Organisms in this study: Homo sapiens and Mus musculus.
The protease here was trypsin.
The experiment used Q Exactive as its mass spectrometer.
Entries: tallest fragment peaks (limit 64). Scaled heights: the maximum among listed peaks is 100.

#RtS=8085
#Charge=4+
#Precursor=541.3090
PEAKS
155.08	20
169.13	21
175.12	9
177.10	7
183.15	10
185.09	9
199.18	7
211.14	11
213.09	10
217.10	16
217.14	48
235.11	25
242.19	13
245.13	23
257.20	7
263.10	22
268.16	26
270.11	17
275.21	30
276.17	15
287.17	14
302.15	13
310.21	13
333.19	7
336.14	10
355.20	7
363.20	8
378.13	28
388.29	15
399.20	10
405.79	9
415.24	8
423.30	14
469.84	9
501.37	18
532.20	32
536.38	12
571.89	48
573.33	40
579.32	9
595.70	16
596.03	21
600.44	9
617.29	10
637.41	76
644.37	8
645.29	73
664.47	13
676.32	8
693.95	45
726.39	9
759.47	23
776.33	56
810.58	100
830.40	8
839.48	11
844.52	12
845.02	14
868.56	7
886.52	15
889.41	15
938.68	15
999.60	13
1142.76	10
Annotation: {"155.08": "PG internal", "183.15": "PL-CO internal", "185.09": "DP-CO internal", "211.14": "PL internal", "213.09": "DP internal", "217.14": "LM-CO internal", "235.11": "a2", "242.19": "LK internal", "245.13": "LM internal", "257.20": "y2-H2O", "263.10": "b2", "268.16": "PGL internal", "270.11": "DPG internal", "275.21": "y2", "276.17": "FK internal", "302.15": "GLM internal", "310.21": "PLV internal", "333.19": "GFK internal", "336.14": "MGF internal", "378.13": "b3", "388.29": "y3", "399.20": "PGLM internal", "405.79": "y7^2", "415.24": "GLML internal", "423.30": "PLVL internal", "469.84": "y8^2", "501.37": "y4", "532.20": "b5", "536.38": "PLVLL internal", "571.89": "y10^2", "595.70": "y16^3", "596.03": "y16^3 iso1", "600.44": "y5", "617.29": "a6", "637.41": "y11^2", "645.29": "b6", "664.47": "PLVLLK internal", "693.95": "y12^2", "759.47": "y13^2", "776.33": "b7", "810.58": "y7", "844.52": "y15^2", "845.02": "y15^2 iso1", "889.41": "b8", "938.68": "y8", "1142.76": "y10"}
Possible sequences: {"FDDPGLMLMGFKPLVLLKK": "confident"}
PTMs: none
Chemical formula: C103H168N22O24S2
Monoisotopic mass: 2161.2043 Da
Precursor mass error: +1.2 ppm
Share of listed intensity explained: 83%
Bond coverage: 14 of 18
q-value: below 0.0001
From protein: X-ray repair cross-complementing protein 6 (XRCC6, P12956)
Organism: Homo sapiens
Observed mass: 2161.207 Da